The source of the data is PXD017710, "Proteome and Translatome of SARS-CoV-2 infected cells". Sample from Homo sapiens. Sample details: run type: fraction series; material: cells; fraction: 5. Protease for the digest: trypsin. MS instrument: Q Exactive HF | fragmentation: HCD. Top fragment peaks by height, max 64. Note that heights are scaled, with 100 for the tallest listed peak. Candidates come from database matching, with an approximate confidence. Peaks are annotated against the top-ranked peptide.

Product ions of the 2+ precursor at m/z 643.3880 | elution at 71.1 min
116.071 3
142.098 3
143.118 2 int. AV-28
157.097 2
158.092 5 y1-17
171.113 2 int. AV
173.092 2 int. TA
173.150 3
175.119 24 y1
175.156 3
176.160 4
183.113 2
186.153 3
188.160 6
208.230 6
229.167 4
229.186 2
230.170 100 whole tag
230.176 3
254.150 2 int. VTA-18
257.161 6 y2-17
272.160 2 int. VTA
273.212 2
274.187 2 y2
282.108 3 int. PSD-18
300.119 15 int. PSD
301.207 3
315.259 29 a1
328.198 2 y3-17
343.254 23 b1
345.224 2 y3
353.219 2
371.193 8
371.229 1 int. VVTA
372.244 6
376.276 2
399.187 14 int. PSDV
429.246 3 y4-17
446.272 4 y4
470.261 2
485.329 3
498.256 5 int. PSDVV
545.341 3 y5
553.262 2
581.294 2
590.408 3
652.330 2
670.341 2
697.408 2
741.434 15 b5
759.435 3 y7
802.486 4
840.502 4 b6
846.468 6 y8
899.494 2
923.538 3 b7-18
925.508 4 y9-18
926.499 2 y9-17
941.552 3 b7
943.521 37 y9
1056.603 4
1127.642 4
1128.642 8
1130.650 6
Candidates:
- (tmt)-LPSDVVTAVR | firm
Modified residues: a TMT 6/10/11-plex tag on the N-terminus
Chemical formula: C54[13C]4H101N14[15N]O17
Explained intensity: 74%
Protein: Ornithine aminotransferase, mitochondrial (OAT, P04181)
Residues: 363-372
Species: Homo sapiens
Neutral mass: 1284.761 Da